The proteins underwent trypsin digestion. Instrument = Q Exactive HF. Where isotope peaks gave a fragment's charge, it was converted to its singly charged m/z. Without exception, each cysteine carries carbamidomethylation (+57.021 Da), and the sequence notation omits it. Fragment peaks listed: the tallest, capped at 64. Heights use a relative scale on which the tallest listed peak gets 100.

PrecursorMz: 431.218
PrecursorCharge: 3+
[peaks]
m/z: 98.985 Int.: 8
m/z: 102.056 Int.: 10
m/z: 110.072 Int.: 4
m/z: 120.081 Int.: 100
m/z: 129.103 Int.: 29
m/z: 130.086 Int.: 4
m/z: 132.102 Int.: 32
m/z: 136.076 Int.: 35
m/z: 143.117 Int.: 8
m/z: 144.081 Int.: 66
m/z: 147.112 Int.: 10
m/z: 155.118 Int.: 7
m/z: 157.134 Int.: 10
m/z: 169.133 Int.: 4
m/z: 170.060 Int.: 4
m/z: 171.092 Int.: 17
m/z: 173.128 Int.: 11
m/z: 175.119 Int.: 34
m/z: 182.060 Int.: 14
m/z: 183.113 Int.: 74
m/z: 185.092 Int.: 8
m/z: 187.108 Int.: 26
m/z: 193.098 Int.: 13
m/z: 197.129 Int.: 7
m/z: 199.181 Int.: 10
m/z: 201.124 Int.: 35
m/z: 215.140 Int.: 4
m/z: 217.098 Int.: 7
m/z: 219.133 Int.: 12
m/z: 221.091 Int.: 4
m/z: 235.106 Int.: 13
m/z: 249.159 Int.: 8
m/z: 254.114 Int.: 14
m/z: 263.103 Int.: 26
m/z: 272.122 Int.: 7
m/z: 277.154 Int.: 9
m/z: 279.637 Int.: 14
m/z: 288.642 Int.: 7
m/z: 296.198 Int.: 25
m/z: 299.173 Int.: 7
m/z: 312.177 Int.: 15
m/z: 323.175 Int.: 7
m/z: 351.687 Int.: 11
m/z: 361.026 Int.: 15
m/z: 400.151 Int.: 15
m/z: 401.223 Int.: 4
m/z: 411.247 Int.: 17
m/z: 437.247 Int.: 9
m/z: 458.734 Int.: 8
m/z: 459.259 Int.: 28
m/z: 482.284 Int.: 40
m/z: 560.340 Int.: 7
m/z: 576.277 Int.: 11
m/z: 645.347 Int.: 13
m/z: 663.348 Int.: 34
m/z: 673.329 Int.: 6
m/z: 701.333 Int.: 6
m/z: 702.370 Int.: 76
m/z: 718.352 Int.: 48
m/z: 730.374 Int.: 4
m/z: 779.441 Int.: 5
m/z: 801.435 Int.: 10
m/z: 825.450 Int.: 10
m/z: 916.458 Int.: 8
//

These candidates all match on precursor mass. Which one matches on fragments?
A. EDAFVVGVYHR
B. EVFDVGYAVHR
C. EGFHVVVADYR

(B)

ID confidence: 99%
Assigned peaks: 120.081 = immonium F; 702.370 = y6+; 482.284 = y4+; 136.076 = immonium Y; 201.124 = a2+; 175.119 = y1+; 411.247 = y3+; 312.177 = y2+; 645.347 = y5+; 351.687 = y6++; 102.056 = a1+; 801.435 = y7+; 916.458 = y8+; 458.734 = y8++; 323.175 = y5++; 272.122 = int(DVG); 110.072 = immonium H; 401.223 = y7++